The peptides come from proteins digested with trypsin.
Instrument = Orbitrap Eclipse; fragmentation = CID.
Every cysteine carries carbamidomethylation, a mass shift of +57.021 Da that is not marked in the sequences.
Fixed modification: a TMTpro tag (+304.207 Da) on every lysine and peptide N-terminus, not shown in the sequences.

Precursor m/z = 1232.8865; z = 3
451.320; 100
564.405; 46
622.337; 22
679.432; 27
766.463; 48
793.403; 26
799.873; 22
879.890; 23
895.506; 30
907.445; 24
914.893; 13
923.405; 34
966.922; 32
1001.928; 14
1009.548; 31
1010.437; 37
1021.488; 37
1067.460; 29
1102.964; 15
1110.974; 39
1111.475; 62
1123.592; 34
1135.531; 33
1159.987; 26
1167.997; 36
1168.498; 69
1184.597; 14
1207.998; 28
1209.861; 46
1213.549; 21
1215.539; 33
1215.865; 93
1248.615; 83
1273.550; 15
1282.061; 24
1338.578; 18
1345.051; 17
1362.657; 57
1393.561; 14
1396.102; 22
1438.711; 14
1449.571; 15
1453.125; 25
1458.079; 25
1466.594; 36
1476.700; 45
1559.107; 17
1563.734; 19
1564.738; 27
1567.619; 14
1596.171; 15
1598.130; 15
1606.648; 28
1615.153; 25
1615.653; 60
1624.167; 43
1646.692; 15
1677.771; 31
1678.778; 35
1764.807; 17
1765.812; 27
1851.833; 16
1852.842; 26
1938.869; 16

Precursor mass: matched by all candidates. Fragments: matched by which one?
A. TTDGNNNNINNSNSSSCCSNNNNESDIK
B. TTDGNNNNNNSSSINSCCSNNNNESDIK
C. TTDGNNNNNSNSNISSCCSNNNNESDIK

It's A: TTDGNNNNINNSNSSSCCSNNNNESDIK. Match counts for b and y ions: 30 for A, 19 for B and 21 for C.

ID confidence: 0.99
Ions assigned:
ion	m/z
y1	451.320
b9	1248.615
y18 2+ M+1	1168.498
y17 2+ M+1	1111.475
b10	1362.657
y4	766.463
y2	564.405
b11	1476.700
y17 2+	1110.974
b7	1021.488
y15 2+	1010.437
y18 2+	1167.997
b13 M+1	1678.778
y13 2+	923.405
y7	1123.592
b8	1135.531
y14 2+	966.922
y6	1009.548
b13	1677.771
y5	895.506
y16 2+	1067.460
y3	679.432
b12 M+1	1564.738
b14 M+1	1765.812
b5	793.403
b15 M+1	1852.842
b6	907.445
y12 2+	879.890
y11 2+	799.873
b3	622.337
b12	1563.734
y21 2+	1338.578
b14	1764.807
b16	1938.869
b15	1851.833
y15-NH3 2+	1001.928
y10	1438.711
y13-NH3 2+	914.893